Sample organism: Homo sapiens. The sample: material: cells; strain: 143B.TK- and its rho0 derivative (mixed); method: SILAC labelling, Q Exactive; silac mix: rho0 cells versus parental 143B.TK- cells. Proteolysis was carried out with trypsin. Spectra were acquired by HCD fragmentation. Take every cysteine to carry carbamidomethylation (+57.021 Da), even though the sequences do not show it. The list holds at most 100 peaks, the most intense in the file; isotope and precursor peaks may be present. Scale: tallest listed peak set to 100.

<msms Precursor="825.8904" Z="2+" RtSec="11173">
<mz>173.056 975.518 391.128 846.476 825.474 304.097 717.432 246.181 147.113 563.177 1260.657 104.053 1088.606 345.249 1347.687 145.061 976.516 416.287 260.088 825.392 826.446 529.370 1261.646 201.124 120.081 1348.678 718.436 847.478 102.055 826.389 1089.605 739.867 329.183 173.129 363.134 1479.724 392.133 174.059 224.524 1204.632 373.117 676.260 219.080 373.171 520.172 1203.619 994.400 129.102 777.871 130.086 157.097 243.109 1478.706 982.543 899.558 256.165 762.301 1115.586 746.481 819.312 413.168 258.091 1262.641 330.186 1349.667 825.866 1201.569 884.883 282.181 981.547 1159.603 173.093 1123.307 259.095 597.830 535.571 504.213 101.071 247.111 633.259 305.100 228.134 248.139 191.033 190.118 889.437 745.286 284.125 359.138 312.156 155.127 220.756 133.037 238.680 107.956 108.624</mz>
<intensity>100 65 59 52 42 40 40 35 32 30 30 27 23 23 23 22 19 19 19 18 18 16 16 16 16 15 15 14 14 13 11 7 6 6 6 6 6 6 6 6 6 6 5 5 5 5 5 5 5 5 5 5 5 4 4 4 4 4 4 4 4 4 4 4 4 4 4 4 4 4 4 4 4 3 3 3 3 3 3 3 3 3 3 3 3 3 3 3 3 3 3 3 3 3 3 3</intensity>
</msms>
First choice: (carb)-EMSGDLEEGMLAVVK, 99%
Molecular formula: C68H115N17O26S2 | Calculated monoisotopic mass: 1649.7641 Da | Mass error: +1.3 ppm | Intensity explained: 71% | Species: Homo sapiens | Residues the ladder does not order: G9-M10
Peak assignments: 173.056 (b1), 975.518 (y9), 391.128 (b3), 846.476 (y8), 304.097 (b2), 717.432 (y7), 246.181 (y2), 147.113 (y1), 563.177 (b5), 1260.657 (y12), 104.053 (M immonium), 1088.606 (y10), 345.249 (y3), 1347.687 (y13), 145.061 (a1), 976.516 (y9 isotope), 416.287 (y4), 260.088 (internal SGD), 529.370 (y5), 1348.678 (y13 isotope), 718.436 (y7 isotope), 847.478 (y8 isotope), 102.055 (E immonium), 1089.605 (y10 isotope), 739.867 (y14++), 363.134 (a3), 392.133 (b3 isotope), 174.059 (b1 isotope), 1204.632 (y11 isotope), 373.117 (b3-H2O), 676.260 (b6), 219.080 (internal MS), 373.171 (internal SGDL), 1203.619 (y11), 129.102 (y1-H2O), 130.086 (y1-NH3), 259.095 (internal EE), 305.100 (b2 isotope)